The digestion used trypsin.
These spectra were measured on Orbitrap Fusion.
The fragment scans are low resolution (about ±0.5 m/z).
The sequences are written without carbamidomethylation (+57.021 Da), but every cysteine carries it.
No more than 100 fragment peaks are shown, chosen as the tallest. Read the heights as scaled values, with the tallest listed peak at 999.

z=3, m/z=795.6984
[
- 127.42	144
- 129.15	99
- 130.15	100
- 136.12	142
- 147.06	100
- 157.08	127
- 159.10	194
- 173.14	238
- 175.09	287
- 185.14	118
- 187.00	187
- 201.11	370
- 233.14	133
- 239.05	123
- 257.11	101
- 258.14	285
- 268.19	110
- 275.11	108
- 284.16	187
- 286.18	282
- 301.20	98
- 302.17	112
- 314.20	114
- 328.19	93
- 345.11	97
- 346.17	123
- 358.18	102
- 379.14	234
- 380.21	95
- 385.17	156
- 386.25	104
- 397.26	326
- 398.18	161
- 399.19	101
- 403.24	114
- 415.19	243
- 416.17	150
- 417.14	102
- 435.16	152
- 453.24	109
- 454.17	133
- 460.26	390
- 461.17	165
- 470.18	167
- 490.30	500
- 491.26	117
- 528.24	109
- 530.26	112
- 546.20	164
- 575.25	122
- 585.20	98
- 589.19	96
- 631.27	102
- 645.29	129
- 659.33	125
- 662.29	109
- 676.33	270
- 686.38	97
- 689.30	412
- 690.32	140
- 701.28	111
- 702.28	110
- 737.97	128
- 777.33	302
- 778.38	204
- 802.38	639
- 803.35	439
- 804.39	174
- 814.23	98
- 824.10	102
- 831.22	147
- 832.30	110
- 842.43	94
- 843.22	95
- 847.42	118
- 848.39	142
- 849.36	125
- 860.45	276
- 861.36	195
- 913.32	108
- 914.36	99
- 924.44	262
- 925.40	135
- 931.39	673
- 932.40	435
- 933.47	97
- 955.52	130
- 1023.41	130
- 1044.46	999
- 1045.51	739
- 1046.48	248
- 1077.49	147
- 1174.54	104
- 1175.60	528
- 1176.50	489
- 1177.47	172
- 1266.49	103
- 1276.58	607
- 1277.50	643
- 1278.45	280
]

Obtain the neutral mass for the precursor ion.
The m/z less the proton mass (1.00728), all multiplied by 3, is 2384.073 Da.

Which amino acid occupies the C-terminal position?
Lysine, symbol K.

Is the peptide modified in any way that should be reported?
Yes, it carries oxidation on M15.

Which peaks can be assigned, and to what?
m/z 147.06: y1
m/z 275.11: y2
m/z 403.24: y3
m/z 490.30: y4
m/z 676.33: y5
m/z 777.33: y6
m/z 924.44: y7
m/z 1023.41: y8
m/z 1266.49: y11
m/z 286.18: b2
m/z 701.28: b6
m/z 848.39: b7
m/z 129.15: y1-H2O
m/z 385.17: y3-H2O
m/z 659.33: y5-NH3
m/z 268.19: b2-H2O
m/z 258.14: a2 or y2-NH3
m/z 159.10: immonium W
m/z 491.26: y4 iso1
m/z 925.40: y7 iso1

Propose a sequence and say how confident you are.
VWNGEDFVATGGEVM[Oxidation]TWSQQK
Conf.: very strong, 99%
Could also be: nothing close